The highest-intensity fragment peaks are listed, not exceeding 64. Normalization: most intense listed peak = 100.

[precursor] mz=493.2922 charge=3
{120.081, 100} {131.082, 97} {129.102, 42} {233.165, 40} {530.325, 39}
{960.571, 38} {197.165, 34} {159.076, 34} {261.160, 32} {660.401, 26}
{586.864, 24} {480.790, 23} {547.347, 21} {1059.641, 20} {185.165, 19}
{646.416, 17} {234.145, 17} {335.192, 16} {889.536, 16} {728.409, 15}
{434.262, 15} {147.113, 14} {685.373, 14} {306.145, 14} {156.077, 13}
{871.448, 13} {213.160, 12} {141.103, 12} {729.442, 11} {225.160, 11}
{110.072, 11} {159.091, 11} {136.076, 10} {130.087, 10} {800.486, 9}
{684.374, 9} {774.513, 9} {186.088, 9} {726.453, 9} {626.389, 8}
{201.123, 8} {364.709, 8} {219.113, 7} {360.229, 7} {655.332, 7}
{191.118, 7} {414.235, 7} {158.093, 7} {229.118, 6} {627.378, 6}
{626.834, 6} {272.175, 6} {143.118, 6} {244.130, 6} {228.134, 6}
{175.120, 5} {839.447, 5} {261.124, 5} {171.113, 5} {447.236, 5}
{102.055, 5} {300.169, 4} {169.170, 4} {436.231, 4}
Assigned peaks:
y1 +K 147.11
y2 +S 234.15
y3 +T 335.19
y4 +V 434.26
y5 +I 547.35
y6 +V 646.42
y7 +K 774.51
y8 +D 889.54
y9 +A 960.57
y9²⁺ 480.79
y10 +V 1059.64
y10²⁺ 530.33
y11²⁺ +L 586.86
y12²⁺ +F 660.40
b2 +SA 159.08
b3 +F 306.15
y1-H2O 129.10
y1-NH3 130.09
a2 131.08
VA-CO internal 143.12
VA internal 171.11
LV-CO internal 185.17
AF-CO internal 191.12
VT internal 201.12
LV internal 213.16
AF internal 219.11
FL-CO internal 233.17
DK internal 244.13
FL internal 261.16
FLV internal 360.23
VADK internal 414.24
imm(F) 120.08
Sequences that fit:
1. SAFLVADKVIVTSK | 99%
Modifications: none
Elemental formula: C68H116N16O20
Protein: Endoplasmin (HSP90B1, P14625)
Residues: 201-214
Taxon: Homo sapiens
Precursor neutral mass: 1476.855 Da
Residues whose order the peaks leave open: S1-A2

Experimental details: Biological source: Homo sapiens. Experimental condition: material: lung tissue; clinical group: lung adenocarcinoma tumor; method: nanoLC-MS/MS, Q Exactive Plus, data-dependent, label-free. Fragmentation | HCD.